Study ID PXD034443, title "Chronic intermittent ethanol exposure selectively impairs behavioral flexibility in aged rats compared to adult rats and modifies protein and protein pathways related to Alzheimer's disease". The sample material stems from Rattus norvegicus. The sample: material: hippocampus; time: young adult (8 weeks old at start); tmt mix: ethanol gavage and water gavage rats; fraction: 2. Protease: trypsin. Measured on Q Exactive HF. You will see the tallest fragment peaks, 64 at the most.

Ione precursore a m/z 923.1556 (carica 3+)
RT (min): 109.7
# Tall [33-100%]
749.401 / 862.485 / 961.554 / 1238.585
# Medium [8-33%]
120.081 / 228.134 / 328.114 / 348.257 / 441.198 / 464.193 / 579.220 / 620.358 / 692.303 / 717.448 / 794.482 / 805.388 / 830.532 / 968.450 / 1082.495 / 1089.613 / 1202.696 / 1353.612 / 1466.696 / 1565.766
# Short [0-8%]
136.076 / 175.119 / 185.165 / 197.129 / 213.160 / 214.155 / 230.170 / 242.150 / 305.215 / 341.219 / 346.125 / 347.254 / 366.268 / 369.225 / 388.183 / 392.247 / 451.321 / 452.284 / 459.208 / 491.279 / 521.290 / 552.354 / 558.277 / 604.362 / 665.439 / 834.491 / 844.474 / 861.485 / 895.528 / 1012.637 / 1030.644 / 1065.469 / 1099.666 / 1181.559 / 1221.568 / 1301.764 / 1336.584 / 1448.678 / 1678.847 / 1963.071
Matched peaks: 175.119 = y1 | 464.193 = y3 | 579.220 = y4 | 692.303 = y5 | 805.388 = y6 | 968.450 = y7 | 1082.495 = y8 | 1181.559 = y9 | 1238.585 = y10 | 1353.612 = y11 | 1466.696 = y12 | 1565.766 = y13 | 1678.847 = y14 | 392.247 = b1 | 521.290 = b2 | 620.358 = b3 | 749.401 = b4 | 862.485 = b5 | 961.554 = b6 | 1089.613 = b7 | 1202.696 = b8 | 1301.764 = b9 | 1963.071 = b15 | 1065.469 = y8-NH3 | 1221.568 = y10-NH3 | 1336.584 = y11-NH3 | 1448.678 = y12-H2O | 844.474 = b5-H2O | 834.491 = a5 | 185.165 = internal-LV-CO | 213.160 = internal-LV | 214.155 = internal-QL-CO | 228.134 = internal-VQ | 242.150 = internal-QL | 341.219 = internal-LVQ | 136.076 = imm Y | 305.215 = intact tag
Proposed peptide: [+304.2071]-SEVELVQLVIDGVNYLIDC[+57.0215]ER - 99%
Modifications: a TMTpro tag on the N-terminus and carbamidomethylation on C19
Chemical formula: C115[13C]7H200N28[15N]2O40S
Bonds covered: 19 of 20
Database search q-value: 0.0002
Protein: Creatine kinase U-type, mitochondrial (Ckmt1, P25809)
Residues: 379-399
Taxon: Rattus norvegicus
Observed mass: 2766.445 Da